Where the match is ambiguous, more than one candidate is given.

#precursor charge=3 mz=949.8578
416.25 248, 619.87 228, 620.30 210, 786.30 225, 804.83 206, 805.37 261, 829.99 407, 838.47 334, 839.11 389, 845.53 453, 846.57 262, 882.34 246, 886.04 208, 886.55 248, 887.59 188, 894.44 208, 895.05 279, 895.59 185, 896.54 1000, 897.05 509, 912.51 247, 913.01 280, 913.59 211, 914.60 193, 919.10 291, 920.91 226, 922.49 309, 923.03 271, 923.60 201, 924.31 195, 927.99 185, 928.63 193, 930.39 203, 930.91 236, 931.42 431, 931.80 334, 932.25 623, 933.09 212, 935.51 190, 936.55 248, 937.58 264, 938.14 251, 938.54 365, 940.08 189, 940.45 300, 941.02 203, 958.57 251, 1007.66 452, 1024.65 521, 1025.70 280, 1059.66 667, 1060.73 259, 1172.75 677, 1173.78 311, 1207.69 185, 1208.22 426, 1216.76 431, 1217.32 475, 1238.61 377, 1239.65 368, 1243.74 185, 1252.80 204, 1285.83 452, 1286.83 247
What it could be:
#1 QAESERPILPANQKLITLSVQDAPTK - 90%
PTMs: none
Molecular formula: C124H211N35O41
Calculated mass: 2846.5502 Da
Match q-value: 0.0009
From protein: Microprocessor complex subunit DGCR8 (DGCR8, Q8WYQ5)
Residues: 475-500
Neutral mass: 2846.552 Da
Residues whose order the peaks leave open: Q1-L9, P10-K14, S19-K26
Fragment annotation:
416.25 b4 or y4
838.47 b15^2
845.53 y8
846.57 y8 M+1
886.04 b16-H2O^2
895.05 b16^2
912.51 y17^2
958.57 y9
1024.65 b9
1059.66 y10
1060.73 y10 M+1
1172.75 y11
1173.78 y11 M+1
1216.76 y22^2 or b22^2
1285.83 y12
1286.83 y12 M+1

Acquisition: The sample analysed here came from Homo sapiens. Experimental condition: material: DGCR8 protein gel band; genotype: coilin knockdown; extract: in-gel tryptic digest. Proteolysis: trypsin. Recorded with CID fragmentation (instrument: Orbitrap Fusion). Fragment masses are of low resolution, good to about 0.5 m/z.